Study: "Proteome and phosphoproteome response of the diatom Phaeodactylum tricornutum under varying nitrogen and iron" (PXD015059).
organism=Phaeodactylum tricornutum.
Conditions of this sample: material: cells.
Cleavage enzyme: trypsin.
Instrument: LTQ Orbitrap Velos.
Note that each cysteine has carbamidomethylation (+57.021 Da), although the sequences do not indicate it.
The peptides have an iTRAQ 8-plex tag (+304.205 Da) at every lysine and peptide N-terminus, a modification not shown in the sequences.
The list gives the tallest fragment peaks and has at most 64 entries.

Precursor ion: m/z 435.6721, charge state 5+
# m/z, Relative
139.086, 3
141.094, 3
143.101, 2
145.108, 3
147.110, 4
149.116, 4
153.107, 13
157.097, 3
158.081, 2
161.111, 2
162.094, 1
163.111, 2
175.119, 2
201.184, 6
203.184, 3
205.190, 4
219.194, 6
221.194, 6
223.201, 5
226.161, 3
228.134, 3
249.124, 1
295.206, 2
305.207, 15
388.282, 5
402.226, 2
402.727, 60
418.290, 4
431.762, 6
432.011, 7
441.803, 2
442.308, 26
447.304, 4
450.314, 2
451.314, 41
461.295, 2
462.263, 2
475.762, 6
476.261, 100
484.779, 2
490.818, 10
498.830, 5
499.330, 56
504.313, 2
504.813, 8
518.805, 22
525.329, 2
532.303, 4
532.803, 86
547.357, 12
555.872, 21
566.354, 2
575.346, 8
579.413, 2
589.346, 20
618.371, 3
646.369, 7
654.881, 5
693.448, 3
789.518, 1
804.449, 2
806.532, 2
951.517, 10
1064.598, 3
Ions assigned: 451.314 = y1; 226.161 = y1 2+; 442.308 = y2 2+; 295.206 = y2 3+; 499.330 = y3 2+; 555.872 = y4 2+; 418.290 = b1; 804.449 = b4; 402.727 = b4 2+; 951.517 = b5; 476.261 = b5 2+; 1064.598 = b6; 532.803 = b6 2+; 589.346 = b7 2+; 646.369 = b8 2+; 575.346 = b9 3+; 490.818 = y3-NH3 2+; 547.357 = y4-NH3 2+; 228.134 = int LN
Best candidate: LRDDFILNKK [0.99]
Formula: C78[13C]21H168N25[15N]3O25; Share of listed intensity explained: 72%; Cleavages seen: 7 of 9; Taxon: Phaeodactylum tricornutum; Measured neutral mass: 2173.324 Da